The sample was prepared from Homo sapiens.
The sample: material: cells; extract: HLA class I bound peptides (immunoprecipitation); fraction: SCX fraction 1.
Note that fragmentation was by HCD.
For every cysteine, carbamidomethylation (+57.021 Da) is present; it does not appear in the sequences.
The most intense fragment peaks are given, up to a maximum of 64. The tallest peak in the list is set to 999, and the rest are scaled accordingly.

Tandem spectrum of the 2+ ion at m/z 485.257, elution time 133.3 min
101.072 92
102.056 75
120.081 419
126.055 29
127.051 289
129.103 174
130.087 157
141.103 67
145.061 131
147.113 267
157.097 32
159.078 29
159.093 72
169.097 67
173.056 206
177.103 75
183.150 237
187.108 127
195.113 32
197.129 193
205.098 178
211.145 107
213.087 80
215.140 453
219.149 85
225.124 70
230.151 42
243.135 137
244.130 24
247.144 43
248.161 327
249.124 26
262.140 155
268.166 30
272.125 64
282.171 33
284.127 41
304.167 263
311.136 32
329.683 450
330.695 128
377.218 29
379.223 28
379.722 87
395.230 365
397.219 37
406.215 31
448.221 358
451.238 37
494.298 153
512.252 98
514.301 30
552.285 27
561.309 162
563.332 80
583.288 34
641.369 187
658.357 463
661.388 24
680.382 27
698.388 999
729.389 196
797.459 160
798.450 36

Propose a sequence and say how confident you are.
{"GN[Deamidated]VGFVFTK": "confident"}

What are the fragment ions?
y1 at 147.113; y2 at 248.161; y3 at 395.230; y4 at 494.298; y5 at 641.369; y6 at 698.388; y7 at 797.459; b2 at 173.056; b3 at 272.125; y1-H2O at 129.103; y1-NH3 at 130.087; y2-H2O at 230.151; y3-H2O at 377.218; y6-H2O at 680.382; b4-H2O at 311.136; a2 at 145.061; a3 at 244.130; int VGF at 304.167; int GFVF at 451.238; Imm-F at 120.081

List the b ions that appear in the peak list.
b2 and b3.